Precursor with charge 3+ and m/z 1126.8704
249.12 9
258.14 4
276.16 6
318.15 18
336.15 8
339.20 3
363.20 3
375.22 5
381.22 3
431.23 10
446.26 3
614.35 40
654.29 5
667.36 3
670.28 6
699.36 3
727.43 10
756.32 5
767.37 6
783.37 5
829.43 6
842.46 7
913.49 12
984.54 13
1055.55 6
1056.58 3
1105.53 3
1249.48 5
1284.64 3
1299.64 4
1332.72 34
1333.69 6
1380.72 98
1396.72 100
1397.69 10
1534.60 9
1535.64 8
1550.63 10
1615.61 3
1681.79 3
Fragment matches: 249.12: b2 | 258.14: y2-H2O | 276.16: y2 | 318.15: b3-H2O | 336.15: b3 | 339.20: int. PAAV | 375.22: y3 | 381.22: int. PPSV | 431.23: b4-H2O | 446.26: y4 | 614.35: y6 | 727.43: y7 | 829.43: b8 | 842.46: y8 | 913.49: y9 | 984.54: y10 | 1055.55: y11 | 1105.53: b10 | 1380.72: y14
Proposed peptide: TFSLPPSVM(+15.99)EDC(+57.02)SFVGVEPPMAAADIPAAVEK (prob. 0.75); alternatively TFSLPPSVMEDC(+57.02)SFVGVEPPM(+15.99)AAADIPAAVEK (prob. 0.15)
Protein's organism: Sordaria macrospora
Measured neutral mass: 3377.589 Da

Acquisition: Sample: Sordaria macrospora. The sample: strain: R19027 (wild type); genotype: wild type; genome: PRJNA391581; material: mycelium; time: 7 days; medium: BMM liquid medium; method: trypsin digestion, pH 8. The protease here was trypsin.